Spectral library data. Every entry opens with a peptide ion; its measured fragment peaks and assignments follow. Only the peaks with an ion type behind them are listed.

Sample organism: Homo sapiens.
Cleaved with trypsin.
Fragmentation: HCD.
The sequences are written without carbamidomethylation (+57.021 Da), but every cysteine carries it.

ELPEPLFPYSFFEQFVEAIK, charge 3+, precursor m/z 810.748
mz 120.081 intensity 100 [F immonium]
mz 130.087 intensity 26 [y1-17]
mz 136.076 intensity 11 [Y immonium]
mz 147.113 intensity 47 [y1]
mz 183.150 intensity 17 [int. LP-28]
mz 199.108 intensity 14 [int. PE-28]
mz 211.144 intensity 27 [int. LP]
mz 215.139 intensity 40 [a2]
mz 227.103 intensity 48 [int. PE]
mz 233.129 intensity 26 [int. PY-28]
mz 243.134 intensity 15 [b2]
mz 260.196 intensity 13 [y2]
mz 261.124 intensity 18 [int. PY]
mz 277.119 intensity 11 [int. FE]
mz 324.156 intensity 16 [int. PEP]
mz 330.145 intensity 26 [int. PYS-18]
mz 331.234 intensity 22 [y3]
mz 348.156 intensity 16 [int. PYS]
mz 358.213 intensity 26 [int. PLF]
mz 437.240 intensity 25 [int. LPEP]
mz 460.276 intensity 38 [y4]
mz 559.345 intensity 27 [y5]
mz 584.308 intensity 65 [int. PEPLF]
mz 661.356 intensity 14 [b6-18]
mz 706.413 intensity 36 [y6]
mz 802.896 intensity 15 [y13^2]
mz 817.448 intensity 14 [y7-17]
mz 826.435 intensity 45 [b7]
mz 834.474 intensity 36 [y7]
mz 963.516 intensity 59 [y8]
mz 1110.586 intensity 46 [y9]
mz 1257.653 intensity 16 [y10]
mz 1344.693 intensity 21 [y11]
mz 1604.814 intensity 14 [y13]
How sure: 0.99

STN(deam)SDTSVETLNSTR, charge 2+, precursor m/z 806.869
mz 161.092 intensity 6 [a2]
mz 171.076 intensity 6 [b2-18]
mz 175.119 intensity 7 [y1]
mz 189.087 intensity 31 [b2]
mz 286.103 intensity 10 [b3-18]
mz 304.113 intensity 11 [b3]
mz 363.198 intensity 23 [y3]
mz 391.146 intensity 8 [b4]
mz 419.139 intensity 8 [int. TN(deam)SD]
mz 477.241 intensity 36 [y4]
mz 488.159 intensity 10 [b5-18]
mz 506.173 intensity 10 [b5]
mz 590.328 intensity 25 [y5]
mz 676.248 intensity 10 [b7-18]
mz 691.373 intensity 56 [y6]
mz 820.415 intensity 100 [y7]
mz 919.494 intensity 44 [y8]
mz 1006.515 intensity 67 [y9]
mz 1107.566 intensity 46 [y10]
mz 1222.595 intensity 38 [y11]
How sure: 0.99

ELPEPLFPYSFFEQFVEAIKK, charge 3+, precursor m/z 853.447
mz 120.081 intensity 33 [F immonium]
mz 129.102 intensity 11 [y1-18]
mz 183.149 intensity 27 [int. LP-28]
mz 199.108 intensity 66 [int. PE-28]
mz 211.144 intensity 53 [int. LP]
mz 215.139 intensity 63 [a2]
mz 225.123 intensity 8 [b2-18]
mz 227.103 intensity 100 [int. PE]
mz 243.134 intensity 16 [b2]
mz 261.124 intensity 6 [int. PY]
mz 275.207 intensity 19 [y2]
mz 322.177 intensity 11 [b3-18]
mz 324.156 intensity 11 [int. PEP]
mz 348.156 intensity 7 [int. PYS]
mz 358.212 intensity 40 [int. PLF]
mz 409.244 intensity 6 [y7-17^2]
mz 437.240 intensity 15 [int. LPEP]
mz 459.328 intensity 10 [y4]
mz 584.308 intensity 34 [int. PEPLF]
mz 588.372 intensity 13 [y5]
mz 687.444 intensity 14 [y6]
mz 772.740 intensity 6 [y19^3]
mz 834.511 intensity 18 [y7]
mz 857.946 intensity 6 [y14-18^2]
mz 866.951 intensity 76 [y14^2]
mz 931.471 intensity 8 [y15-18^2]
mz 940.485 intensity 60 [y15^2]
mz 945.550 intensity 6 [y8-17]
mz 962.569 intensity 14 [y8]
mz 1045.556 intensity 96 [y17^2]
mz 1091.614 intensity 16 [y9]
mz 1158.600 intensity 12 [y19^2]
mz 1238.682 intensity 15 [y10]
mz 1385.743 intensity 8 [y11]
mz 1472.777 intensity 13 [y12]
mz 1732.892 intensity 36 [y14]
How sure: 0.99